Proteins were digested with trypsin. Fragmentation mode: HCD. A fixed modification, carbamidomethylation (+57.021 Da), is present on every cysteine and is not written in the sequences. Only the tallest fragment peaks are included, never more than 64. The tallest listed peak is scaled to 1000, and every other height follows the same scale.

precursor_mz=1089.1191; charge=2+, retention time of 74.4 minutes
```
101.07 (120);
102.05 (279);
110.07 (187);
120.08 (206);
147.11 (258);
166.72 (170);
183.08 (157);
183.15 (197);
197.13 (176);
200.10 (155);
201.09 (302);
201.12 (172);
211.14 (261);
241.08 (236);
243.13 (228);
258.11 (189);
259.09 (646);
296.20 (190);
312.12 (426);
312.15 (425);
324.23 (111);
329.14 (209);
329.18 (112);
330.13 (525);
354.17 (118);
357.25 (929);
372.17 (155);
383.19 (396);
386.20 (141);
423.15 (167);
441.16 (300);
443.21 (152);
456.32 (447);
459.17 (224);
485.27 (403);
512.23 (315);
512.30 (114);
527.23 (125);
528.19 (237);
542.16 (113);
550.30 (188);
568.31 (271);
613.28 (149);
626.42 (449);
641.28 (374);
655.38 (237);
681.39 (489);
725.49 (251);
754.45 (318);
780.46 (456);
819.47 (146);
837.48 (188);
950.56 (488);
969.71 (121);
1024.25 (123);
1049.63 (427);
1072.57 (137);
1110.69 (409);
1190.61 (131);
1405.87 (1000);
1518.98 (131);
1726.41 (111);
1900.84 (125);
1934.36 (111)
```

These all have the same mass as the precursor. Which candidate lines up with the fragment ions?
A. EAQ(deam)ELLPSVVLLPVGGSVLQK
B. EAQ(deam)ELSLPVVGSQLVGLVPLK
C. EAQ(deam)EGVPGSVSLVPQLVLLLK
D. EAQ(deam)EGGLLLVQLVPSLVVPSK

Answer: B
Matched b and y ions by option: 5 for A, 10 for B, 4 for C and 4 for D.

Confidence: 98%
Peak assignments: 101.07 is Q immonium, 102.05 is a1, 147.11 is y1, 183.08 is b2-H2O, 201.09 is b2, 296.20 is internal-PVV, 312.12 is b3-H2O, 329.18 is internal-SQL, 330.13 is b3, 354.17 is internal-Q(deam)EL-H2O, 357.25 is y3, 372.17 is internal-Q(deam)EL, 386.20 is internal-GSQL, 441.16 is b4-H2O, 443.21 is internal-AQ(deam)EL, 456.32 is y4, 459.17 is b4, 568.31 is internal-PVVGSQ, 626.42 is y6, 641.28 is b6-H2O, 725.49 is y7, 1110.69 is y11, 1405.87 is y14